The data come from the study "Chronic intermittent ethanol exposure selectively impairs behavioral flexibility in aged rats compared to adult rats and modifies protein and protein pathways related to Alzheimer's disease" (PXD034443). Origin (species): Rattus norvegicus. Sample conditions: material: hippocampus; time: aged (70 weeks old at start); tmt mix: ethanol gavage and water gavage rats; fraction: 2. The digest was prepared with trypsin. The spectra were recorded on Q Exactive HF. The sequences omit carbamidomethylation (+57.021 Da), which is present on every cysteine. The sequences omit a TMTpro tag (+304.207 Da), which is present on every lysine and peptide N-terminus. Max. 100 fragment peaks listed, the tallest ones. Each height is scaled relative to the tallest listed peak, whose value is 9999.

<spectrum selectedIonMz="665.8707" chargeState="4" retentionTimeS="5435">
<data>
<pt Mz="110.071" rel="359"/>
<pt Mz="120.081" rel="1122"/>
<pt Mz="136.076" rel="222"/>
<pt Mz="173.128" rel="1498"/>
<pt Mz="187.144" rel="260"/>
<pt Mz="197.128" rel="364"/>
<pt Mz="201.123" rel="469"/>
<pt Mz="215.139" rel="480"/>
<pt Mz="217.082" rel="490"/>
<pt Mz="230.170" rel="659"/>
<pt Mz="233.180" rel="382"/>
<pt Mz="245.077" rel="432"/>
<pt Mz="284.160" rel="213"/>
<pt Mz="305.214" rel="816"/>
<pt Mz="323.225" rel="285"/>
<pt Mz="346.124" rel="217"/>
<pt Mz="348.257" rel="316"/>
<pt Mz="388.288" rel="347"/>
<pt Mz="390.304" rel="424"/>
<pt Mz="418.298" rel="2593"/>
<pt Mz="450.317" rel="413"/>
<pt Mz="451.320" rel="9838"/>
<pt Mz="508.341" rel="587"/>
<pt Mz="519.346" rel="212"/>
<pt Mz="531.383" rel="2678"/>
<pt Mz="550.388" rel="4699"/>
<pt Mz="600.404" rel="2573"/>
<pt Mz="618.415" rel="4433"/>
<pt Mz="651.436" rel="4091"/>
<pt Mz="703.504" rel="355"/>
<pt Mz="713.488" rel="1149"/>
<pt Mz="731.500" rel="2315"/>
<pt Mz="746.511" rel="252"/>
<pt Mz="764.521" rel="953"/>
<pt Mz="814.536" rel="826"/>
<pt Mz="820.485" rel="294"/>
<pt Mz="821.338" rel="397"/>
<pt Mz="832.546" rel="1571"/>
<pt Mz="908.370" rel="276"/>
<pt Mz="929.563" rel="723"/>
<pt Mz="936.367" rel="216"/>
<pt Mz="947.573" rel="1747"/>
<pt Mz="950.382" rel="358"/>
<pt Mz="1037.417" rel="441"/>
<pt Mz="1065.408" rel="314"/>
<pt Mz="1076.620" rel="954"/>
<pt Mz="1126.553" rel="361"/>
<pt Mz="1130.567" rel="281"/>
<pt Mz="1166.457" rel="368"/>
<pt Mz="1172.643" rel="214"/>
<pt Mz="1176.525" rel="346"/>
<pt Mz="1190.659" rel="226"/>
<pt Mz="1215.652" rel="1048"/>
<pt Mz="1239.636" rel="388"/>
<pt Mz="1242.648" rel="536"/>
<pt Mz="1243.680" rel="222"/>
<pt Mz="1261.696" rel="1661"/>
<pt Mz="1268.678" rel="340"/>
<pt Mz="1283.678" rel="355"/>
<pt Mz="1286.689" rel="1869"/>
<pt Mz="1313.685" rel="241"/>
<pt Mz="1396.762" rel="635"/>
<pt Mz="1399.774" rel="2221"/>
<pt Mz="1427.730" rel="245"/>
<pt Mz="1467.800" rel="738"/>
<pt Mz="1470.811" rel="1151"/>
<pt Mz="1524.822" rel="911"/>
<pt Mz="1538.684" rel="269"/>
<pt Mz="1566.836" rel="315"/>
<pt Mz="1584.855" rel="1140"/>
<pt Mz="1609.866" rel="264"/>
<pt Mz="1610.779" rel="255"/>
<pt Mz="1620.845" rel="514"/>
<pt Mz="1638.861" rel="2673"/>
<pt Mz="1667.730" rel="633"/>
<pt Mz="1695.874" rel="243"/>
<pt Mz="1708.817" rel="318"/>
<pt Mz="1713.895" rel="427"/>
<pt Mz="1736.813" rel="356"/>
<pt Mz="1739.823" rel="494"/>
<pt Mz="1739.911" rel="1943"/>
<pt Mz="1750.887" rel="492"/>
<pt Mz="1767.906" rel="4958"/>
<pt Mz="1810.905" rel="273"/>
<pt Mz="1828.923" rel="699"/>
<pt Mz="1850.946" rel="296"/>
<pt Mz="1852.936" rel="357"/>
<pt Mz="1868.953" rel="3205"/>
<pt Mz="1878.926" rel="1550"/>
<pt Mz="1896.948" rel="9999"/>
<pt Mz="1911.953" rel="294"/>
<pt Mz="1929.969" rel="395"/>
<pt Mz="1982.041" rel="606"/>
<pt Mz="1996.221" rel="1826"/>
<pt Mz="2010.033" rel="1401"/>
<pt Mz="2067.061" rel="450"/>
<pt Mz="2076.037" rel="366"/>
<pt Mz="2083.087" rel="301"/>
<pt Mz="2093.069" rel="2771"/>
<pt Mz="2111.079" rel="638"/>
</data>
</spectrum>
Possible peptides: unidentified
Observed mass: 2659.454 Da